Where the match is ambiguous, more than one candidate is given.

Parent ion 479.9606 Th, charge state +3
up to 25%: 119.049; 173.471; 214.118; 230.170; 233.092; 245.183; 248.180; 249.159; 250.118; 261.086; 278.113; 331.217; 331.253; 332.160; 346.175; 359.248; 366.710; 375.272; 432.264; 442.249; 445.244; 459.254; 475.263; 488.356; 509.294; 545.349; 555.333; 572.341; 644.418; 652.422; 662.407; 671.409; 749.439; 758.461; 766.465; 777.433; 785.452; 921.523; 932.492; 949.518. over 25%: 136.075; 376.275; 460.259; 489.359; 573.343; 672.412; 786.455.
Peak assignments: y1 +K(+229.16) at 376.28; y2 +I at 489.36; y2^2+ at 245.18; y3 +Y at 652.42; y4 +N at 766.47; b1 +(+229.16)-T at 331.22; b2 +E at 460.26; b3 +L at 573.34; b4 +V at 672.41; b5 +N at 786.46; b6 +Y at 949.52; y1-17 at 359.25; y4-17 at 749.44; b2-18 at 442.25; b3-18 at 555.33; b6-17 at 932.49; a2 at 432.26; a3 at 545.35; a4 at 644.42; a5 at 758.46; a6 at 921.52; VN internal at 214.12; NY-28 internal at 250.12; NY internal at 278.11; imm Y at 136.08; intact tag at 230.17
Proposed peptide: (+229.16)-TELVNYIK(+229.16)
Confidence: 99%
Theoretical neutral mass: 1436.8645 Da
Error: -3.1 ppm
Matched intensity: 92%
Backbone bonds with an ion: 7 of 7
Source protein: mitochondrial processing peptidase (CTHT_0055060, G0SBW8)
Location: 245-252
Observed mass: 1436.860 Da
Residues whose order the peaks leave open: none

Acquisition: organism=Thermochaetoides thermophila. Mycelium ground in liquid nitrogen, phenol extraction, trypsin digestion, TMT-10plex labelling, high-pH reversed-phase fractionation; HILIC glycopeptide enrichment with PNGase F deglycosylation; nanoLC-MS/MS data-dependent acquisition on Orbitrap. The sample: strain: CGMCC 3.17990; material: mycelium; medium: CCM medium; time: 3 days growth; temperature: 30, 50 and 55 °C mixed in one TMT set; fraction: 14. The sample was digested using trypsin. The instrument in this experiment was Q Exactive Plus; ions were fragmented by HCD.